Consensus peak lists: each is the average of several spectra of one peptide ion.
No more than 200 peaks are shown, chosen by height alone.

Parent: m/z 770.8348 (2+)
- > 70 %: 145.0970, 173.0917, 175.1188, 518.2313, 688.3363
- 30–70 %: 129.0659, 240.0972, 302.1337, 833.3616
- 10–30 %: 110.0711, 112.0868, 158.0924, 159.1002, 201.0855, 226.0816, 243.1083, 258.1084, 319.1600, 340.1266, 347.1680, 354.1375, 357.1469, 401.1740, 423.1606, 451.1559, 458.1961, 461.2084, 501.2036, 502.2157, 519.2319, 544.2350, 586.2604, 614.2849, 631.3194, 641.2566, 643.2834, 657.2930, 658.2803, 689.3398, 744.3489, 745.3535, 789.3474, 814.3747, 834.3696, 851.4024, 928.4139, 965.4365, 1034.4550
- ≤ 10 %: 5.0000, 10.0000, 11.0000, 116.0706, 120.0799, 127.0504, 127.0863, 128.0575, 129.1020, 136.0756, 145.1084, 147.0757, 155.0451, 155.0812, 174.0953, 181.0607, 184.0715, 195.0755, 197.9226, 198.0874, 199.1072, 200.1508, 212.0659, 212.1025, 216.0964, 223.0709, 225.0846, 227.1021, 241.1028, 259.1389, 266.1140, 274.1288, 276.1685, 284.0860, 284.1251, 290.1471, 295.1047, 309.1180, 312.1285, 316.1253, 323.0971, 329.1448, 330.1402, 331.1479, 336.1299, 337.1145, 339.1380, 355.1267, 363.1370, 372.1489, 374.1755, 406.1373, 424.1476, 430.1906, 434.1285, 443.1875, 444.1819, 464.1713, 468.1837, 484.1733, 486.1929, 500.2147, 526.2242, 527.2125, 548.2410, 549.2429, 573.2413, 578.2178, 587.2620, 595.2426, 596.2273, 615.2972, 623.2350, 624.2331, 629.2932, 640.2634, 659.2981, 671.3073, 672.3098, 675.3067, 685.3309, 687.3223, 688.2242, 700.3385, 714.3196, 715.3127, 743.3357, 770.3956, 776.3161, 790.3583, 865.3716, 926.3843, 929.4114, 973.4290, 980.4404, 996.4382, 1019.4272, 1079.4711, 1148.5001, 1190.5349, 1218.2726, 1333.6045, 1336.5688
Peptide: TAEQNNY[Dioxidation]GIGNGDR, probability 99%
Cleavages seen: 12 of 13
Residues the ladder does not order: T1-A2
What each peak is: y5 (518.2313) | a2 (145.0970) | b2 (173.0917) | y7 (688.3363) | y1 (175.1188) | internal EQ-H2O (240.0972) | b3 (302.1337) | internal EQ (258.1084) | b6 (658.2803) | y6 (631.3194) | y3 (347.1680) | y7+i (689.3398) | internal AE (201.0855) | y1-NH3 (158.0924) | internal QN (243.1083) | y4 (461.2084) | internal EQN-H2O (354.1375) | b6-NH3 (641.2566) | internal QNN (357.1469) | y5-NH3 (501.2036) | y6-NH3 (614.2849) | R-NH3 immonium (112.0868) | b5 (544.2350) | y5+i (519.2319) | y7-NH3 (671.3073) | b4 (430.1906) | internal AEQ (329.1448) | b5-H2O (526.2242) | y4-NH3 (444.1819) | b5-NH3 (527.2125) | y7-NH3+i (672.3098) | b6-H2O (640.2634) | y3-NH3 (330.1402) | b2-H2O (155.0812) | y6-NH3+i (615.2972) | y8-H2O (865.3716) | y2 (290.1471) | internal EQ-H2O+i (241.1028) | Y immonium (136.0756) | b3-H2O (284.1251) | internal EQNN (486.1929) | internal AEQN (443.1875) | internal NNY[Dioxidation] (424.1476) | b2+i (174.0953) | y5-H2O (500.2147) | internal EQN (372.1489)

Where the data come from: Taxonomy: Escherichia coli. Fragmentation technique: HCD.